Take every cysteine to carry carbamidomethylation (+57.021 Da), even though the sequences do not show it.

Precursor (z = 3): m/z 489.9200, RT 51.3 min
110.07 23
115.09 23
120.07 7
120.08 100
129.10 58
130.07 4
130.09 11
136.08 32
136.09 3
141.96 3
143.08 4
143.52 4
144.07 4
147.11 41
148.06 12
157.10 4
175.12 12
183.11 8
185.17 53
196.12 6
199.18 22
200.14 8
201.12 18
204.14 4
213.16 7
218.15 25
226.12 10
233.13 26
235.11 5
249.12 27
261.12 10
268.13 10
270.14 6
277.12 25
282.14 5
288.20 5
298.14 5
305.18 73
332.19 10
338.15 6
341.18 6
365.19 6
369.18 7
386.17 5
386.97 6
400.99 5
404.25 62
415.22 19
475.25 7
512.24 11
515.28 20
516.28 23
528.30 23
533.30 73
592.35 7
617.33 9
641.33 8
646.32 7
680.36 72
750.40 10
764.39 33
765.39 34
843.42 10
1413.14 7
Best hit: (ac)-EKDIPYFEVSAK (probable)
Formula: C68H102N14O22
Monoisotopic mass: 1466.7293 Da
Mass error: +6.0 ppm
Bond coverage: 6 of 11
Species: Homo sapiens
Residues the ladder does not order: E1-Y6
Ion assignments:
120.08 → F immonium
533.30 → y5
305.18 → y3
680.36 → y6
404.25 → y4
129.10 → y1-H2O
147.11 → y1
136.08 → Y immonium
249.12 → int. FE-CO
233.13 → int. PY-CO
277.12 → int. FE
218.15 → y2
515.28 → y5-H2O
201.12 → y2-NH3
130.09 → y1-NH3
261.12 → int. PY
200.14 → y2-H2O
282.14 → b2-H2O
144.07 → a1

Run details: Sample from Homo sapiens. Protease: trypsin. How were the ions fragmented? By HCD.